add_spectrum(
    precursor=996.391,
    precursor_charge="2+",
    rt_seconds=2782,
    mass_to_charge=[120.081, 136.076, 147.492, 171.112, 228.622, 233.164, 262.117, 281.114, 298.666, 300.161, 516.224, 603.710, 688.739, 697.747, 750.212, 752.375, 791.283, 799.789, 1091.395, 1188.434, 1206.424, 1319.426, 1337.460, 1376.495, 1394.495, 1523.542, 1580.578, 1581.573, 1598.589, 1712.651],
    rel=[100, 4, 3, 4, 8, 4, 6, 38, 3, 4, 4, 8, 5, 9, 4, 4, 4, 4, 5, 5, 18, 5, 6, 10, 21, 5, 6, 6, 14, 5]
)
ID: [Acetyl]-KEESEESDDDMGFGLFD
Chance of being right: 85%
Close rivals: another sequence or form - 15%
Share of listed intensity explained: 88%; Bond coverage: 9 of 16; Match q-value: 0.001; Measured neutral mass: 1990.767 Da; Stretches of unproven order: E3-S4, E5-D9, F13-G14, F16-D17
Ion assignments: F immonium 120.081, y2 281.114, b12 1394.495, b10 1206.424, b14 1598.589, b12-H2O 1376.495, b12++ 697.747, b10++ 603.710, int. GFG 262.117, b14-NH3 1581.573, b14-H2O 1580.578, b11 1337.460, b9 1091.395, b10-H2O 1188.434, b12-H2O++ 688.739, b13-H2O 1523.542, b14++ 799.789, b14-NH3++ 791.283, b1 171.112, b2 300.161, b4 516.224

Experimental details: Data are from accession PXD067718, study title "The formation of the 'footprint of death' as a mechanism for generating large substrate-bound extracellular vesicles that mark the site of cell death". Taxonomy: Homo sapiens. Recorded for this sample: strain: A431; treatment: BH3-mimetic cocktail (ABT-737 plus S63845); dose: 2.5 µM ABT-737, 0.5 µM S63845. The protein sample was treated with trypsin for digestion. MS2 spectra: HCD, acquired on Orbitrap Eclipse.